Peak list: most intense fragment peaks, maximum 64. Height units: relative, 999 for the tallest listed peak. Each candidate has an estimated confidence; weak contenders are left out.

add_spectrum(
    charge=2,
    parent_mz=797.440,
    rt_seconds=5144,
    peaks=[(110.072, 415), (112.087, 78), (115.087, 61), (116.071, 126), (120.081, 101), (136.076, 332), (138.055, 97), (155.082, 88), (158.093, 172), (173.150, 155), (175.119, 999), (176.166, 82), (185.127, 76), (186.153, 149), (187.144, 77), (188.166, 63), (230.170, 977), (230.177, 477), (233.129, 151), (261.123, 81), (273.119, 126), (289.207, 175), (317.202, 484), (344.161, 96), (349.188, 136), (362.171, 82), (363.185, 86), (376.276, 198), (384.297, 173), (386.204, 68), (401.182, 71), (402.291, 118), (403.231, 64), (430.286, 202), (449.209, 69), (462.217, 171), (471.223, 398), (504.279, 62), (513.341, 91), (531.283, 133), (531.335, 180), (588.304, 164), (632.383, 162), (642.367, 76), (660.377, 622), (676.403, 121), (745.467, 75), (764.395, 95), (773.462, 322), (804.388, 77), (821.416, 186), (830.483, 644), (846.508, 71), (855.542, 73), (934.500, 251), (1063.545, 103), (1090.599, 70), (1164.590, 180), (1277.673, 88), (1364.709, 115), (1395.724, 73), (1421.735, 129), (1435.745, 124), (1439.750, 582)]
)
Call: [+229.1629]-SITELGPYTLDR
Confidence in the match: firm
Molecular formula: C68[13C]4H117N16[15N]O23; Calculated monoisotopic mass: 1592.8613 Da; Matched intensity: 61%; Bond coverage: 9 of 11; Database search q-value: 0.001; Organism: Homo sapiens; Precursor neutral mass: 1592.865 Da; Specificity: one end was not made by the enzyme; Order taken from the database: P7-Y8, L10-D11
Labelled peaks: y1 at 175.12, whole tag at 230.17, b6 at 830.48, b4 at 660.38, b1 at 317.20, immonium Y at 136.08, b5 at 773.46, y8 at 934.50, b2 at 430.29, y7 at 821.42, b3 at 531.34, y10 at 1164.59, a1 at 289.21, y1-NH3 at 158.09, a4 at 632.38, internal-PY-CO at 233.13, y2-NH3 at 273.12, a2 at 402.29, y9 at 1063.55, internal-PYT-H2O at 344.16, y6 at 764.40, y11 at 1277.67, internal-GP at 155.08, internal-PYT at 362.17, internal-PY at 261.12, immonium R-NH3 at 112.09, y7-NH3 at 804.39, b4-H2O at 642.37, a5 at 745.47, b8 at 1090.60, y3-NH3 at 386.20, y3 at 403.23, y4 at 504.28

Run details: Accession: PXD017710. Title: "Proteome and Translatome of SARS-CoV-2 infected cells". Sample species: Homo sapiens. The sample: run type: fraction series; material: cells; fraction: 3. Protein cleavage by trypsin. Instrument: Q Exactive HF (fragmentation by HCD).